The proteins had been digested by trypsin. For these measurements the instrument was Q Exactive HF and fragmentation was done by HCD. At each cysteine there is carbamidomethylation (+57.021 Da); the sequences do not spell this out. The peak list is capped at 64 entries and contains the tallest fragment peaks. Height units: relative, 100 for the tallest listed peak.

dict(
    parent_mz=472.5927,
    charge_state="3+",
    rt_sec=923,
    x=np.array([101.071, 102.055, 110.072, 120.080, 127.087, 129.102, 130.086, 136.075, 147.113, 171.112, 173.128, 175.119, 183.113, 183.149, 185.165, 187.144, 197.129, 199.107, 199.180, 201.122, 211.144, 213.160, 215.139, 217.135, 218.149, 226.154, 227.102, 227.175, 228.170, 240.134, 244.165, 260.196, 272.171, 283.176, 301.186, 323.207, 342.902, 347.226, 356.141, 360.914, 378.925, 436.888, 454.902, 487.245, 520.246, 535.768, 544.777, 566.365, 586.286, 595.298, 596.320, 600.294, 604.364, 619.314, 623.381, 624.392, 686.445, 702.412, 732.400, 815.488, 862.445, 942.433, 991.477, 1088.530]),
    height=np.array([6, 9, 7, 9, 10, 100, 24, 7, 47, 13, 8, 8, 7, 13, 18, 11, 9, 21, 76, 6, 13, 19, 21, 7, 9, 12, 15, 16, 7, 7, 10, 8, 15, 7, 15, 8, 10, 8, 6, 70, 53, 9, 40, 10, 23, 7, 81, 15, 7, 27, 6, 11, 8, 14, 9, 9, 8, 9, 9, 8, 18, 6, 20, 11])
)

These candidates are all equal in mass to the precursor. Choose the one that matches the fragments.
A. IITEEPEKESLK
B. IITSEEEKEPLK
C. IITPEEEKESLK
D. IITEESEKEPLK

Choose C, IITPEEEKESLK. Match counts for b and y ions: 8 for A, 6 for B, 10 for C and 6 for D.

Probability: 99%
What each peak is:
Imm-E 102.055
y1-H2O 129.102
y1-NH3 130.086
y1 147.113
a2 199.180
b2 227.175
y2 260.196
y3 347.226
internal PEE 356.141
y8-H2O²⁺ 487.245
y9-H2O²⁺ 535.768
y9²⁺ 544.777
y10-H2O²⁺ 586.286
y10²⁺ 595.298
y5 604.364
y7 862.445
y8 991.477
y9 1088.530